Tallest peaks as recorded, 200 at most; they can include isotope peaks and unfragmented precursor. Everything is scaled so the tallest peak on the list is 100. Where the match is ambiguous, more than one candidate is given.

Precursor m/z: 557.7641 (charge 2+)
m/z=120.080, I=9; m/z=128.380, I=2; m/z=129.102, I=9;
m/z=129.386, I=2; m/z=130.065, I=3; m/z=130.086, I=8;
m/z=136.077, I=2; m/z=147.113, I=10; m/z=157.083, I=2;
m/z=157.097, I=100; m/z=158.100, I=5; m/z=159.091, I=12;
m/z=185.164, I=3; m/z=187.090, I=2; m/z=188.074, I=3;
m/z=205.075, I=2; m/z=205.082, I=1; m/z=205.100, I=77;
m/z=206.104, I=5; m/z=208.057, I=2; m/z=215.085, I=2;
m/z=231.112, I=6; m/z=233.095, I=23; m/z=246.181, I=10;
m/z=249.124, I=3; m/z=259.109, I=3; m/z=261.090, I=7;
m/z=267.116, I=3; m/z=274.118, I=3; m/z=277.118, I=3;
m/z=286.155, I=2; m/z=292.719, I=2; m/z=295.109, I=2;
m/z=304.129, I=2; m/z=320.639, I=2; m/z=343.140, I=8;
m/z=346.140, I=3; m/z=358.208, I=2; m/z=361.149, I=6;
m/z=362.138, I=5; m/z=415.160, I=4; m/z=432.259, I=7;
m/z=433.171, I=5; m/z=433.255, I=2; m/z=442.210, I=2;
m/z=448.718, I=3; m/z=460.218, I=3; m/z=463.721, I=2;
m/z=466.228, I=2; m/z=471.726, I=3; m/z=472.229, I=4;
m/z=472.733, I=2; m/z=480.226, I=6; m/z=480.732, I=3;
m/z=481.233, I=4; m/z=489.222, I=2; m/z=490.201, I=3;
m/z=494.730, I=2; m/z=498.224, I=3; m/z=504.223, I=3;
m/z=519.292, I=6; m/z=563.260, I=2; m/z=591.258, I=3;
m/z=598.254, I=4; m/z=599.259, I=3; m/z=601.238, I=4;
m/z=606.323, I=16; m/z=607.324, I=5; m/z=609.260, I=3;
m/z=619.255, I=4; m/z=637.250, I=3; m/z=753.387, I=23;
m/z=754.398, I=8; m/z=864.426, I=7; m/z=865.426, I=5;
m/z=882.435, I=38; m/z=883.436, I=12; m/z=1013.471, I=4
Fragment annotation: a_2 at 205.100 | y_7 at 882.435 | b_2 at 233.095 | y_6 at 753.387 | y_5 at 606.323 | y_7 isotope at 883.436 | imm(W) at 159.091 | y_2 at 246.181 | y_1 at 147.113 | imm(F) at 120.080 | y_1-H2O at 129.102 | y_1-NH3 at 130.086 | internal SSW-H2O at 343.140 | y_6 isotope at 754.398 | y_3 at 432.259 | internal ME at 261.090 | y_7-H2O at 864.426 | y_4 at 519.292 | internal SSW at 361.149 | a_2 isotope at 206.104 | b_3 at 362.138 | y_7-H2O isotope at 865.426 | y_5 isotope at 607.324 | y_8 at 1013.471 | internal SW at 274.118 | internal SSWV at 460.218 | internal EF at 277.118 | internal EF-CO at 249.124 | internal EF-H2O at 259.109 | internal WV at 286.155 | b_2-H2O at 215.085 | y_3 isotope at 433.255
Possible peptides:
1. TMEFSSWVK, 99%
Mods: none
Bonds covered: 8 of 8
Neutral mass: 1113.514 Da
Stretches of unproven order: none

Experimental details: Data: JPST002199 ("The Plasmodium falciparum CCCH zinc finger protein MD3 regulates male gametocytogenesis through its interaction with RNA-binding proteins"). Sample details: organism: Plasmodium falciparum. Peptides were generated by digestion with trypsin. Fragmentation method: HCD.